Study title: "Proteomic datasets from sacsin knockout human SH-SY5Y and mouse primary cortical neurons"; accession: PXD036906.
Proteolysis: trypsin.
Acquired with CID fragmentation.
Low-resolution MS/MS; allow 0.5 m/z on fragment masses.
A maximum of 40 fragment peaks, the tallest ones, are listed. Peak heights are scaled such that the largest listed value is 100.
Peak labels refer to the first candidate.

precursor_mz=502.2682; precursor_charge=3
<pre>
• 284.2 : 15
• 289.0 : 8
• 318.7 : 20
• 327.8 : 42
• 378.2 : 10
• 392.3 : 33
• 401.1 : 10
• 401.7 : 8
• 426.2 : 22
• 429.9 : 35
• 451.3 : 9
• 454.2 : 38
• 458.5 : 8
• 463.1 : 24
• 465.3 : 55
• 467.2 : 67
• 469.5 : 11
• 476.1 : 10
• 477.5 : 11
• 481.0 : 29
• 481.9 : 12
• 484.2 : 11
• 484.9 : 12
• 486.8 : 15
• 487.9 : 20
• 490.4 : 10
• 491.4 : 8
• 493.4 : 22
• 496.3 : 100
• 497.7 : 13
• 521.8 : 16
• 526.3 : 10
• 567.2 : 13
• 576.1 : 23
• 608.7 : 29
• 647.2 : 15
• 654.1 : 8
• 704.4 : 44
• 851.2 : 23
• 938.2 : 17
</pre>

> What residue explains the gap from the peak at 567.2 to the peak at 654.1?
Observed 86.9, residue mass 87.0, matched to serine (S).

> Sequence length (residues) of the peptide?
Residue count: 11.

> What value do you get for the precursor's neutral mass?
Mass (neutral) 1503.783 Da, computed as (m/z − 1.00728) × 3.

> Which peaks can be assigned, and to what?
b3++	284.2
a1+	289.0
b4++	327.8
b5-H2O++	392.3
b5++	401.1
y7++ or a2+	426.2
b6++	429.9
b2+	454.2
y3+	463.1
b7++	465.3
y8++	469.5
prec-H2O+++	496.3
b8++	521.8
y9++	526.3
b3+	567.2
y4+	576.1
y5+	647.2
b4+	654.1
y6+	704.4
y7+	851.2
y8+	938.2

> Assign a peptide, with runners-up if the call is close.
(+229.16)-SHISFGALC(+57.02)QR
Confidence: 99%

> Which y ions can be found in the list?
y3, y4, y5, y6, y7, y8 and y9.

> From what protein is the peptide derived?
Protein dispatched homolog 2 (Disp2, Q8CIP5), residues 273 to 283; the same sequence is also encoded elsewhere (other genes: 1).